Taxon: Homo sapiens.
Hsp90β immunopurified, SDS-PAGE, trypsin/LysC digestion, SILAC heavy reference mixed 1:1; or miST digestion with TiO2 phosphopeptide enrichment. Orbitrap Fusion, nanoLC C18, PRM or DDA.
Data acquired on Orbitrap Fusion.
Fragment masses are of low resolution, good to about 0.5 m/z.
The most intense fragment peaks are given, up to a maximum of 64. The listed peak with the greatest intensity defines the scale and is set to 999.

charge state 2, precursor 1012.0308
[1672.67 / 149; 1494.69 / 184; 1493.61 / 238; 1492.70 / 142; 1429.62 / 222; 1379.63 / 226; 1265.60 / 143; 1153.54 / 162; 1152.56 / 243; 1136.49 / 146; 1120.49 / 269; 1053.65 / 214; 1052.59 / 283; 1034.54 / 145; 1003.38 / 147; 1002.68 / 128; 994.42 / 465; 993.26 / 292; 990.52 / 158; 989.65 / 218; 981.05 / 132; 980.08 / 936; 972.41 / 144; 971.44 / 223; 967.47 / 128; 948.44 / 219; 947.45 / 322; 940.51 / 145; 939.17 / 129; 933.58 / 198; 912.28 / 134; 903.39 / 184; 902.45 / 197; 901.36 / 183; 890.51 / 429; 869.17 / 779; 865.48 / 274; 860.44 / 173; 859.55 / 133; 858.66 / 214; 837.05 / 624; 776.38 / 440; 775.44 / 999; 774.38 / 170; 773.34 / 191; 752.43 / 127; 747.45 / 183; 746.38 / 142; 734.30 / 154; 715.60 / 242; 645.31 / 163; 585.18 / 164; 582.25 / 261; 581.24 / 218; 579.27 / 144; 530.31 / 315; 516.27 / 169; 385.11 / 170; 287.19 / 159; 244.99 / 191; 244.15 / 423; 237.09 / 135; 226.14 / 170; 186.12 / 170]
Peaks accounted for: 244.15: y(2) +PK, 530.31: y(5) +TGK, 645.31: y(6) +D, 773.34: y(7) +K, 989.65: y(9) +TD, 1152.56: y(10) +Y, 1265.60: y(11) +L, 1379.63: y(12) +N, 1492.70: y(13) +I, 869.17: y(15)^2 +PM(ox), 287.19: b(3) +TGK, 1034.54: b(9), 1493.61: b(13), 890.51: b(16)^2 +TGK, 939.17: b(17)^2 +P, 226.14: y(2)-18, 990.52: y(9) isotope, 1153.54: y(10) isotope, 1494.69: b(13) isotope
Best hit: TGKPM(ox)INLYTDKDTGKPK (prob. 99%)
Observed mass: 2022.047 Da
Order taken from the database: T1-K3, P4-M5, T10-D11, T14-K16